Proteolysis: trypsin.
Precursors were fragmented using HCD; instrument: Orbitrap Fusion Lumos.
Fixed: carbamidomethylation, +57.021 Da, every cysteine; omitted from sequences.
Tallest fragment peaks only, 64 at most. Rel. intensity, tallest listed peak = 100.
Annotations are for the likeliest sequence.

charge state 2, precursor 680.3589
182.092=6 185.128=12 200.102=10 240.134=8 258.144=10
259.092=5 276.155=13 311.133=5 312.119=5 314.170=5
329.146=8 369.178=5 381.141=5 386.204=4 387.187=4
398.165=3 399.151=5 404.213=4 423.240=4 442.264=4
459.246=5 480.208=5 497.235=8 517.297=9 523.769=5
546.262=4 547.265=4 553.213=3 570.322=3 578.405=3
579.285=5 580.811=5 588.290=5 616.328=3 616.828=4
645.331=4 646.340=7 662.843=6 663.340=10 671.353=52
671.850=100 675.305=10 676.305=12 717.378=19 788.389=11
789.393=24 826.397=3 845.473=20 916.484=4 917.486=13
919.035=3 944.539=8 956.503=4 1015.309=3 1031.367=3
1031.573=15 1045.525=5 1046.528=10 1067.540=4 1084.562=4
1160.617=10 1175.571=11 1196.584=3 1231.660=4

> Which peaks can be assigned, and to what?
y2 +EK 276.155; y3 +Q 404.213; y4 +L 517.297; y5 +E 646.340; y6 +A 717.378; y7 +K 845.473; y7(2+) 423.240; y8 +V 944.539; y9 +S 1031.573; y10 +E 1160.617; y10(2+) 580.811; y11 +A 1231.660; y11(2+) 616.328; b2 +QA 200.102; b3 +E 329.146; b9 956.503; b10 +Q 1084.562; y2-18 258.144; y3-18 386.204; y3-17 387.187; b2-18 182.092; b3-18 311.133; b3-17 312.119; b4-18 398.165; b4-17 399.151; b5-18 497.235; b8-17 826.397; b10-17 1067.540; b11-17 1196.584; prec-18(2+) 671.353; prec-17(2+) 671.850; int(KAEL) 442.264; y11(2+)+i 616.828

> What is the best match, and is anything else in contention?
QAESVKAELQEK (confident)
Probably mixed in: ALEEKIENQER, charge 2, m/z 679.85; its peaks: b2 185.128; b3 314.170; y4 546.262; y5 675.305; y6 788.389; y7 916.484; y8 1045.525